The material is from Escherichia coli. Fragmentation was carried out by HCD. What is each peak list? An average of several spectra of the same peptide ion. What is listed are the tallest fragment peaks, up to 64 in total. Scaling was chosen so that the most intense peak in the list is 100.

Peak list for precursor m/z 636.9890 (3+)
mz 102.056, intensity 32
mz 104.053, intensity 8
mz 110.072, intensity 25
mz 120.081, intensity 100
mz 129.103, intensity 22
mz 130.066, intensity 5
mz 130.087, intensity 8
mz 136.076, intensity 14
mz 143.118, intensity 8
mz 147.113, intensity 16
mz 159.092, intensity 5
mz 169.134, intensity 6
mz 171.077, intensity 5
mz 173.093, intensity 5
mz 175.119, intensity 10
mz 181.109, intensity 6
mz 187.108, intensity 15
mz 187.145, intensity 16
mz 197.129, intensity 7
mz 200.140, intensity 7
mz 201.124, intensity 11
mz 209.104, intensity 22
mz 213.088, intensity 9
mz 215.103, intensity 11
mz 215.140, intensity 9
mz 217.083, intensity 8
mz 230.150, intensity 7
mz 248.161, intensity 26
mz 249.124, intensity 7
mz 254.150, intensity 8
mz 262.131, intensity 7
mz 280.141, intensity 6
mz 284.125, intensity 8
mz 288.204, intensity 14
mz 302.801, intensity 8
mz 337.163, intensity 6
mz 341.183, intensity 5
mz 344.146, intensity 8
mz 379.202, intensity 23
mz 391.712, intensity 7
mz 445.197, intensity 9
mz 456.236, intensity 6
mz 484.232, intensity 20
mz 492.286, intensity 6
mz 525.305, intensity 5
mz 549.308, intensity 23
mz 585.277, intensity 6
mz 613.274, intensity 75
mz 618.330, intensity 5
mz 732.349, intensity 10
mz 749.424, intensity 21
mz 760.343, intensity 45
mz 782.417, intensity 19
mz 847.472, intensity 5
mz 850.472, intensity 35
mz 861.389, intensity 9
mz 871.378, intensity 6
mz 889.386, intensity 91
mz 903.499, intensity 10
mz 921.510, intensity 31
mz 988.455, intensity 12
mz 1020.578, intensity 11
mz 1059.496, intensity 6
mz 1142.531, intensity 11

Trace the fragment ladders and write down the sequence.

The precursor ion at m/z 636.9890 carries charge 3+, so its neutral mass is 1907.945 Da.

Beginning at water plus a proton (19.018), read the y ions from the C-terminus:
y1 147.113: +128.095 = K
y2 248.161: +101.048 = T
y3 379.202: +131.041 = M
y4 492.286: +113.084 = L/I
y5 549.308: +57.022 = G
y7 749.424: +200.116 = possibly L/I + S, or T + V (order not shown)
y8 850.472: +101.048 = T
y9 921.510: +71.038 = A
y10 1020.578: +99.068 = V
Interval from the last y ion to the full peptide (MH+): 888.37 = a gap of unknown composition

We read the b series from the N-terminus, starting from a proton (1.007):
b2 209.104: +208.097 = possibly A + H (order not shown)
b3 280.141: +71.037 = A
b4 337.163: +57.022 = G
b5 484.232: +147.069 = F
b6 613.274: +129.042 = E
b7 760.343: +147.069 = F
b8 889.386: +129.043 = E
b9 988.455: +99.069 = V
b10 1059.496: +71.041 = A

What the steps support is [208.097]AGFEFEVAT[200.116]GLMTK; they leave the rest open. L stands for leucine or isoleucine, which have the same mass.

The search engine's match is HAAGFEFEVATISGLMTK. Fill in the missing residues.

208.097 Da is HA, whose residues add up to 208.096.
200.116 Da is IS, whose residues add up to 200.116.
Peptide mass: 1907.945 Da (calculated).

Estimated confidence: confident, 99%
Peaks accounted for: 102.06: imm E, 104.05: imm M, 110.07: imm H, 120.08: imm F, 129.10: y1-H2O, 130.09: y1-NH3, 147.11: y1, 173.09: internal AT, 181.11: a2, 187.15: internal TI-CO, 197.13: internal TI-H2O, 201.12: internal IS, 209.10: b2, 215.14: internal TI, 230.15: y2-H2O, 248.16: y2, 262.13: b3-H2O, 280.14: b3, 337.16: b4, 379.20: y3, 445.20: b8^2+, 456.24: a5, 484.23: b5, 492.29: y4, 549.31: y5, 585.28: a6, 613.27: b6, 618.33: y6-H2O, 732.35: a7, 749.42: y7, 760.34: b7, 850.47: y8, 861.39: a8, 871.38: b8-H2O, 889.39: b8, 903.50: y9-H2O, 921.51: y9, 988.46: b9, 1020.58: y10, 1059.50: b10, 1142.53: b11-H2O